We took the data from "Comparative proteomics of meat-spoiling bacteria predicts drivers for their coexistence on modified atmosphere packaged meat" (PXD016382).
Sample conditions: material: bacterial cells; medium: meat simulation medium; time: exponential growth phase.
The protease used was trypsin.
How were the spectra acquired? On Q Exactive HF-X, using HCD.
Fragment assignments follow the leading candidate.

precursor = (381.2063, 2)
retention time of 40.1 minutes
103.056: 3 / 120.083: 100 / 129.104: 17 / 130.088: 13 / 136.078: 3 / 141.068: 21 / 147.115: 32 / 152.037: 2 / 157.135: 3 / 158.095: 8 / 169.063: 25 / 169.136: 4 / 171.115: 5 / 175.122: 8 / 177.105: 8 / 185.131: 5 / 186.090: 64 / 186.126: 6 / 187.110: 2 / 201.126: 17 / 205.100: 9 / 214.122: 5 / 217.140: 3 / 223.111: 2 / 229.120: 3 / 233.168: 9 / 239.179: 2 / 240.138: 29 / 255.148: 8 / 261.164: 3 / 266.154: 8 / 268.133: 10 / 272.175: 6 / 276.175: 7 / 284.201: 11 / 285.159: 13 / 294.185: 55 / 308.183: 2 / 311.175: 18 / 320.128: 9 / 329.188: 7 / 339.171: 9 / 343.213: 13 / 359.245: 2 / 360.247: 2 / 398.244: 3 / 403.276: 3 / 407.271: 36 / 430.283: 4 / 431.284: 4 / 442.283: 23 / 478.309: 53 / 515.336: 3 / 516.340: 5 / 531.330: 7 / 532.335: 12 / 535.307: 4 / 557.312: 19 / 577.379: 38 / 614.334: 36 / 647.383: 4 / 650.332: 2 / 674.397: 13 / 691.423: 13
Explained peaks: 175.122 -> y1 +R; 272.175 -> y2 +P; 343.213 -> y3 +A; 442.283 -> y4 +V; 557.312 -> y5 +D; 614.334 -> y6 +G; 205.100 -> b2 +FG; 320.128 -> b3 +D; 158.095 -> y1-17; 255.148 -> y2-17; 177.105 -> a2; 120.083 -> imm. F
Interpretation: FGDVAPR, 99%
Molecular formula: C34H52N10O10; Monoisotopic mass: 760.3868 Da; Share of listed intensity explained: 28%; From protein: Large ribosomal subunit protein bL17 (rplQ, A0A2R7ZTY5); Position in protein: 90-96; Measured neutral mass: 760.398 Da; Order taken from the database: none